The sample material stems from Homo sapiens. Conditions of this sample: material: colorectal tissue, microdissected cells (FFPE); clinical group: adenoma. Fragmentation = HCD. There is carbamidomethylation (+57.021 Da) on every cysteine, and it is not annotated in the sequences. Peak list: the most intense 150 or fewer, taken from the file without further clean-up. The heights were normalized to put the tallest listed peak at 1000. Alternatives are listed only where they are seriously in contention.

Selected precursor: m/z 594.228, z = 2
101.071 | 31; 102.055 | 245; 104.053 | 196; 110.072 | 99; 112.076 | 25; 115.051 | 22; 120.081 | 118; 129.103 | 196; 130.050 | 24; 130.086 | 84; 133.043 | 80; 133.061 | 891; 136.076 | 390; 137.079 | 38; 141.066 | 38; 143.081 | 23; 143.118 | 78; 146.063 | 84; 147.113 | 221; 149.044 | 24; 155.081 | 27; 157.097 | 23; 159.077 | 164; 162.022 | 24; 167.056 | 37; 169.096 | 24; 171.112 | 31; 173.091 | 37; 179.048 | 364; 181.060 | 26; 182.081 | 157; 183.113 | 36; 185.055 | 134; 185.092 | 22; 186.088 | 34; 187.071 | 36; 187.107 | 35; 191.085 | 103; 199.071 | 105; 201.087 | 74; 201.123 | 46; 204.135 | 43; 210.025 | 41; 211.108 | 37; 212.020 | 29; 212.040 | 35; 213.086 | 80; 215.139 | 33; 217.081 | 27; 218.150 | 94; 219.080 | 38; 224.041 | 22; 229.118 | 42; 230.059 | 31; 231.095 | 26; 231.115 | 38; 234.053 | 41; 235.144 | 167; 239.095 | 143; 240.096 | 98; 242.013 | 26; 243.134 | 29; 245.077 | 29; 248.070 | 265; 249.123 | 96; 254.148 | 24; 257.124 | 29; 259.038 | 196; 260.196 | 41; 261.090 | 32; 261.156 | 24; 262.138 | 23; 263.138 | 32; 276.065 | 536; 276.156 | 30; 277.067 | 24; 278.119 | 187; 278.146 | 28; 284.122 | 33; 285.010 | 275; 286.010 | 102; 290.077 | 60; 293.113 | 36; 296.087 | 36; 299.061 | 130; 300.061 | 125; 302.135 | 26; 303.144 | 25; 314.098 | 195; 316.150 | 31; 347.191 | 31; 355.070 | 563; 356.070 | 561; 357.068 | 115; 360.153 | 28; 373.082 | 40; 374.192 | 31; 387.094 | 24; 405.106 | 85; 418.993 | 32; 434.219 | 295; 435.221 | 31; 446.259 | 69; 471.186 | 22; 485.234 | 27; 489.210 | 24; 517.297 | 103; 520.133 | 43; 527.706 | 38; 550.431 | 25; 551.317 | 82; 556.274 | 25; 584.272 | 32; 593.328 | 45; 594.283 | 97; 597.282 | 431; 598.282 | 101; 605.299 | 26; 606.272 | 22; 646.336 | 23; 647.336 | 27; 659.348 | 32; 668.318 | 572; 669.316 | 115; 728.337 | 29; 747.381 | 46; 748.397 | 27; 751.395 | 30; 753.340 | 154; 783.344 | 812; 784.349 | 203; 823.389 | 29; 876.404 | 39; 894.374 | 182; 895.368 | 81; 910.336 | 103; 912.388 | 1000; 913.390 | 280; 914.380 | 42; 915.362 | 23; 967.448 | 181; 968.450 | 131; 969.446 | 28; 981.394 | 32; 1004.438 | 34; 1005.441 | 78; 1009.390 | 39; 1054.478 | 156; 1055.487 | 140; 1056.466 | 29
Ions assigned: 179.05 y1, 278.12 y2, 434.22 y3, 597.28 y4, 668.32 y5, 783.34 y6, 912.39 y7, 276.07 b2, 405.11 b3, 520.13 b4, 910.34 b7, 894.37 y7-18, 527.71 y8-18^2+, 387.09 b3-18, 248.07 a2, 159.08 int DA-28, 187.07 int DA, 217.08 int ED-28, 245.08 int ED, 102.06 imm E, 133.04 imm C(cam), 136.08 imm Y, 137.08 imm Y isotope, 277.07 b2 isotope, 435.22 y3 isotope, 598.28 y4 isotope, 669.32 y5 isotope, 784.35 y6 isotope, 913.39 y7 isotope
Match: DCEDAYRVC
How sure: firm
Formula: C46H70N14O19S2 | Cleavages seen: 7 of 8 | From protein: Mitochondrial tRNA-specific 2-thiouridylase 1 (TRMU, O75648) | Protein's organism: Homo sapiens | Measured neutral mass: 1186.441 Da